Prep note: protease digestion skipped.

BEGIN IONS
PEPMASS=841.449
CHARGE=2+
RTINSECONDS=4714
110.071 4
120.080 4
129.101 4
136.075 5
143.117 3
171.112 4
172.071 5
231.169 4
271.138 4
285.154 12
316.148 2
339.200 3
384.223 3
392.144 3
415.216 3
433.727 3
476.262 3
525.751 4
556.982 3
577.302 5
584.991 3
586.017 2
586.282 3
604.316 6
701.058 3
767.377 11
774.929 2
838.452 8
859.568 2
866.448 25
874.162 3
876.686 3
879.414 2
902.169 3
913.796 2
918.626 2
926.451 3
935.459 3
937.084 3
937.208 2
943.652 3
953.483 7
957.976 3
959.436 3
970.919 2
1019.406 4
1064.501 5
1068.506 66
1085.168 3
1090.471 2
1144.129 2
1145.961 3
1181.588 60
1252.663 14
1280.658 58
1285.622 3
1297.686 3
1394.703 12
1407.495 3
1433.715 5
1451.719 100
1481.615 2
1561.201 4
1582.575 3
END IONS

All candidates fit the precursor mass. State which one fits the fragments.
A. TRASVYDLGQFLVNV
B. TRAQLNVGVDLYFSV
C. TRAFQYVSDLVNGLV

Choice C (TRAFQYVSDLVNGLV). b and y ions that find a matching peak: 0 for A, 0 for B and 12 for C.

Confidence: almost certain
What each peak is:
1451.719,b13
1068.506,b9
1181.588,b10
1280.658,b11
866.448,b7
1252.663,a11
1394.703,b12
285.154,int NGL
767.377,b6
838.452,a7
953.483,b8
604.316,b5
1433.715,b13-H2O
172.071,int NG
136.075,imm(Y)
525.751,b9-H2O²⁺
231.169,y2
120.080,imm(F)
171.112,int GL
271.138,int VNG
384.223,y4-H2O
433.727,b7²⁺
476.262,b4
143.117,int GL-CO
415.216,int VSDL
316.148,int SDL